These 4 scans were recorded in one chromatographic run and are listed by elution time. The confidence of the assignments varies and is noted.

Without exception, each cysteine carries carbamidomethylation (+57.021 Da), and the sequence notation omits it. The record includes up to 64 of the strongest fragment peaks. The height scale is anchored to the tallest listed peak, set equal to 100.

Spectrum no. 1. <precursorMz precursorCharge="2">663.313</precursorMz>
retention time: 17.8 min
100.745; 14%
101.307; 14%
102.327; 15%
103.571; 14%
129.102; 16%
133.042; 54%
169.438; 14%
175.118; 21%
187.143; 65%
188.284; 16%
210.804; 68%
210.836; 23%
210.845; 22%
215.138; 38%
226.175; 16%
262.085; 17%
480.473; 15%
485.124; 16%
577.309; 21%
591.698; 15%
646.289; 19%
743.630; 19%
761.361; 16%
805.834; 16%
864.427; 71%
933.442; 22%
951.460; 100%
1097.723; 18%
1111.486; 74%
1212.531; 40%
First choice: no confident match

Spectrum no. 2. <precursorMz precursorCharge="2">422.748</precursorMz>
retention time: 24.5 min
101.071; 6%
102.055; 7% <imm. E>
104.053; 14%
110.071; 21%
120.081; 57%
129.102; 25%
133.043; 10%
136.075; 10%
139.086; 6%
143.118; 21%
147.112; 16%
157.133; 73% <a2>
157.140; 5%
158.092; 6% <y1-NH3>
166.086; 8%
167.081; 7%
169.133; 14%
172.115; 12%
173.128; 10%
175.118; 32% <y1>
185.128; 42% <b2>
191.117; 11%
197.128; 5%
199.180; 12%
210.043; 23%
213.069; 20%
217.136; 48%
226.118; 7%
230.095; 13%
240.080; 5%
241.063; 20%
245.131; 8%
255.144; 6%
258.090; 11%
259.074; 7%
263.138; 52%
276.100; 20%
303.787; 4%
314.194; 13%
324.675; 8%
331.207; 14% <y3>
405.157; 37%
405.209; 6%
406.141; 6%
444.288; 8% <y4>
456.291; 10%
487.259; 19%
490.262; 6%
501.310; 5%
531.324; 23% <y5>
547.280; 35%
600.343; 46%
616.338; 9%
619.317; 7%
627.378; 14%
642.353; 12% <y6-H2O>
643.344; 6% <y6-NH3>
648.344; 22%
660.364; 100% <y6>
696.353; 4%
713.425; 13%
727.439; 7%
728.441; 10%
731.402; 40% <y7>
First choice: LAESLGVR
Confidence: 0.95
Monoisotopic mass: 843.4814 Da | Share of listed intensity explained: 31%

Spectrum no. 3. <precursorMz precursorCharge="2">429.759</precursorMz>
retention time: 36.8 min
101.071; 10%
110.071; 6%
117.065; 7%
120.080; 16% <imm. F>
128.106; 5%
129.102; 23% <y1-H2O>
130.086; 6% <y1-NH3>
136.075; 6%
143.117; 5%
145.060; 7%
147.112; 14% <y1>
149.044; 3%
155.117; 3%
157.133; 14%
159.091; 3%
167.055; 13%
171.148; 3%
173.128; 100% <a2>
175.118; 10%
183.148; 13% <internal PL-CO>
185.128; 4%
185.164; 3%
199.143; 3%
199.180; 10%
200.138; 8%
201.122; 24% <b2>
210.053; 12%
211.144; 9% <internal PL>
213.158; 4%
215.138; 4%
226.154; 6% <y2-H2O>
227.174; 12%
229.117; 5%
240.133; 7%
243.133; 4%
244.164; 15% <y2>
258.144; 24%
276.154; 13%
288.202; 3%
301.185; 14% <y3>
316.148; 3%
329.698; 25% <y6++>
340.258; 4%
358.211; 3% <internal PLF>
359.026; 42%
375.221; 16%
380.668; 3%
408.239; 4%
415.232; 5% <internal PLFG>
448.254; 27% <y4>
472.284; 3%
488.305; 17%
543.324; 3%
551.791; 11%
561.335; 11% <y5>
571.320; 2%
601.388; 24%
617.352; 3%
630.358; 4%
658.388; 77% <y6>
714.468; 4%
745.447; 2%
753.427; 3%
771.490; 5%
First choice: TVPLFGPK
Confidence: 0.95
Monoisotopic mass: 857.5011 Da | Share of listed intensity explained: 52%

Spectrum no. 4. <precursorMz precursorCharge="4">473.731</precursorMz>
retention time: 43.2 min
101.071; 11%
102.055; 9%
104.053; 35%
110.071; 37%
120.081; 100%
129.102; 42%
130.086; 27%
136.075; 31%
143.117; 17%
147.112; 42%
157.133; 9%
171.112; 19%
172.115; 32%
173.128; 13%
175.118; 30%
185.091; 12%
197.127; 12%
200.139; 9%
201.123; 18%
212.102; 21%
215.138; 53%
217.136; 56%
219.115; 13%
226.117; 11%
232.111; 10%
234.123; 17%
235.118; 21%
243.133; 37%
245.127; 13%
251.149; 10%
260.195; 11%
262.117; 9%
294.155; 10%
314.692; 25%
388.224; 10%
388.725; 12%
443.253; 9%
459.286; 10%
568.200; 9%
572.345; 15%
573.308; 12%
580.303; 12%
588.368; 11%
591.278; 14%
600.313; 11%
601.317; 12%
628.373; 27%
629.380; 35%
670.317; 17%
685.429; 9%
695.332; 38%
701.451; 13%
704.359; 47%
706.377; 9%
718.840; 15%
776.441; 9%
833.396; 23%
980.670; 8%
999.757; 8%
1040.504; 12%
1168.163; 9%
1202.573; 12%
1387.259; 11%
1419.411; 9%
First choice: no confident match

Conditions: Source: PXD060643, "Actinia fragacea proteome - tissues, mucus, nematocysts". Source species: Actinia fragacea. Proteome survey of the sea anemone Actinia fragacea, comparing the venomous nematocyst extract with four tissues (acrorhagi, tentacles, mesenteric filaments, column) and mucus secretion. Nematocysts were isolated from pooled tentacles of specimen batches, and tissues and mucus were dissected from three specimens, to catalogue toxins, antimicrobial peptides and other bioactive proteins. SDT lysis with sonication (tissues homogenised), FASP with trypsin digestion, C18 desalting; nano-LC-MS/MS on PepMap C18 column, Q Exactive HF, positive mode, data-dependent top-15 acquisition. Conditions of this sample: extract: SDT buffer protein extract, trypsin digest. Digestion of the proteins employed trypsin. Mass spectrometer: Q Exactive HF.